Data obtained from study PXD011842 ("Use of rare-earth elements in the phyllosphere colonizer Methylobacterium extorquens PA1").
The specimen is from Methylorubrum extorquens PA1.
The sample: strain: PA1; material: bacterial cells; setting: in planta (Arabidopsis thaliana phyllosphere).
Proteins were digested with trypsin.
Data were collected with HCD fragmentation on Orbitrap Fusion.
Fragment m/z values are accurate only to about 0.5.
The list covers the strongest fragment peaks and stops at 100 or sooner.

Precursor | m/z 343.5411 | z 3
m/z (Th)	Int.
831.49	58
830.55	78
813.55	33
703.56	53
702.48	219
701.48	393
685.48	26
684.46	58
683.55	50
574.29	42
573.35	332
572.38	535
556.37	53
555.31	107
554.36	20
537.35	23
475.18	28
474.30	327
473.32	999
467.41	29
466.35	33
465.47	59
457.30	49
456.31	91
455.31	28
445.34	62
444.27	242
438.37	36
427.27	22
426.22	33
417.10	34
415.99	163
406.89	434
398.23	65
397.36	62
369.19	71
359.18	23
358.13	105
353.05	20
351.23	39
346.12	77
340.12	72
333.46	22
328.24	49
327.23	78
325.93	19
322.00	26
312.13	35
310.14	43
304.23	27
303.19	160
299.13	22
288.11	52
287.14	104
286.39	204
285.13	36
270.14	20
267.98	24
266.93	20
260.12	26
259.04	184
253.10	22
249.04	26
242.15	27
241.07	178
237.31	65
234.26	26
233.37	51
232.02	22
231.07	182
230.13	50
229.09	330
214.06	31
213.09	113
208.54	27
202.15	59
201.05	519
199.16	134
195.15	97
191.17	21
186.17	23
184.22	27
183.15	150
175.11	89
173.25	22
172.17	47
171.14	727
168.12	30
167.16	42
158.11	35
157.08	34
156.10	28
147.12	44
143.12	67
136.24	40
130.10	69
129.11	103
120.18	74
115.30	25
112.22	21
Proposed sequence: VVEEVGIRK (confidence 99%)
Modified residues: none
Precursor error: -1.1 ppm
Explained intensity: 47%
Cleavages seen: 6 of 8
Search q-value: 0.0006
Precursor neutral mass: 1027.601 Da
Order taken from the database: G6-I7
Interpreted peaks: y1 +K = 147.12 | y2 +R = 303.19 | y4 +GI = 473.32 | y5 +V = 572.38 | y6 +E = 701.48 | y7 +E = 830.55 | y7^2 = 415.99 | b2 +VV = 199.16 | b4^2 +EE = 229.09 | y1-H2O = 129.11 | y7-H2O^2 = 406.89 | a2 = 171.14 | y4-NH3 or y8-H2O^2 = 456.31 | y4 isotope = 474.30 | y6 isotope = 702.48